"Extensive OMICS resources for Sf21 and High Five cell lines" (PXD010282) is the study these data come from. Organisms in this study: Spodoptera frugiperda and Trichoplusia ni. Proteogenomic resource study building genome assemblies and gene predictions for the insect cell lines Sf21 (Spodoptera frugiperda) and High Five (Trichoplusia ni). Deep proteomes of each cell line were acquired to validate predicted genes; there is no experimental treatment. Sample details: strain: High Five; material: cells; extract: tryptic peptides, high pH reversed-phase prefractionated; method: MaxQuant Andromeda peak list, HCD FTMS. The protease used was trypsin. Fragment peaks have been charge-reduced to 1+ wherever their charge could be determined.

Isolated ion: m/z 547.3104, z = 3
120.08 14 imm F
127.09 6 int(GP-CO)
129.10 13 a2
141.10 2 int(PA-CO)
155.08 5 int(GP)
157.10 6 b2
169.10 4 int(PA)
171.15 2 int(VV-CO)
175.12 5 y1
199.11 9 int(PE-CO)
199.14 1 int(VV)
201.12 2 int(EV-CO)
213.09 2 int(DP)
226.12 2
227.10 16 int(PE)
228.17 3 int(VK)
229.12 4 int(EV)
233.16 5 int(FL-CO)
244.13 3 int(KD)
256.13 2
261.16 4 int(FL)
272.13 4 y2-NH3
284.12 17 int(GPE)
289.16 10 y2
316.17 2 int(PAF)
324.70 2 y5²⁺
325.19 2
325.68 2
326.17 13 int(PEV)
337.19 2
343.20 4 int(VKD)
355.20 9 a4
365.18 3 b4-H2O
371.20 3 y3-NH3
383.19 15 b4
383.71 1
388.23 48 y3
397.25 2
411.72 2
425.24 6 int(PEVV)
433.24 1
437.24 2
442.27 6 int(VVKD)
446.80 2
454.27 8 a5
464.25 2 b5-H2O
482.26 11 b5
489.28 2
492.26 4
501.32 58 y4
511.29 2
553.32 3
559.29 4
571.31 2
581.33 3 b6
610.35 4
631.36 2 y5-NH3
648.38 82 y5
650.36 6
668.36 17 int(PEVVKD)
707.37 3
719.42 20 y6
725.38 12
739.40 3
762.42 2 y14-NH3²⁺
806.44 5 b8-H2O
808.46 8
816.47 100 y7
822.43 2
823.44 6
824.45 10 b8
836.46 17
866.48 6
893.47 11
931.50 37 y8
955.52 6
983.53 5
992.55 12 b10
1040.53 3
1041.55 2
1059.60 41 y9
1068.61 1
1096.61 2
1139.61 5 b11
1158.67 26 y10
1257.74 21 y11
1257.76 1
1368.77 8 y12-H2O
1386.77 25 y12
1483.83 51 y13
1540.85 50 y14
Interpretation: VGPEVVKDPAFLVNR
Posterior probability: 99%
Elemental formula: C75H122N20O21; Calculated monoisotopic mass: 1638.9093 Da; Precursor error: +0.0 ppm; Bond coverage: 14 of 14; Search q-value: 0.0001; Protein match: U3 small nucleolar ribonucleoprotein protein IMP3 (LOC113493674, A0A7E5VGL8)